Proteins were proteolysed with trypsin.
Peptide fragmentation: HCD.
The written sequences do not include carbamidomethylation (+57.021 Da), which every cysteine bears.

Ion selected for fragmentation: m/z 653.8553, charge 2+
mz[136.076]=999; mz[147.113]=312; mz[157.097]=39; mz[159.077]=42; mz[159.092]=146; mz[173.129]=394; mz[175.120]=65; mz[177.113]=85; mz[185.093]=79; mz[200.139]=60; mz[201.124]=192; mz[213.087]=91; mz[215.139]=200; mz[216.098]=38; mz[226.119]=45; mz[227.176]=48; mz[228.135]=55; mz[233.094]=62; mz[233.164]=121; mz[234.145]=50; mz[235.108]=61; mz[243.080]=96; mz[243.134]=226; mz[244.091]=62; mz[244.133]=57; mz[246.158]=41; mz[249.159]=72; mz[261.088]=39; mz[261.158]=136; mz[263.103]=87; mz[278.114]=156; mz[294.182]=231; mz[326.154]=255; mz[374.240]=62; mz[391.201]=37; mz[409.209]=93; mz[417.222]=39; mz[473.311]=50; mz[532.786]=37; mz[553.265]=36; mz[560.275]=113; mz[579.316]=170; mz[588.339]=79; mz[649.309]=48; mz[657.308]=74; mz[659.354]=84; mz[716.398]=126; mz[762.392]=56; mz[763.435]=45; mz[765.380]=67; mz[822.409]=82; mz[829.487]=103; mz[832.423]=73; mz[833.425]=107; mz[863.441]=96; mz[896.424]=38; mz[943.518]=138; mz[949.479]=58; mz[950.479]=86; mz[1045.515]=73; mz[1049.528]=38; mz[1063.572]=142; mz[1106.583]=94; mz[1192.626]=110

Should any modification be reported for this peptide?
Modifications to report: none.

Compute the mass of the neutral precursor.
1305.696 Da, i.e. (m/z − 1.00728) × 2.

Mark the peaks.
{"147.113": "y1+", "261.158": "y2+", "374.240": "y3+", "473.311": "y4+", "588.339": "y5+", "716.398": "y6+", "829.487": "y7+", "943.518": "y8+", "1106.583": "y9+", "201.124": "b2+", "244.133": "y2-NH3+", "173.129": "a2+", "391.201": "internal LYN", "136.076": "immonium Y"}

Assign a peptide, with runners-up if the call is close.
SLYNIQDVLNK
Match confidence: very strong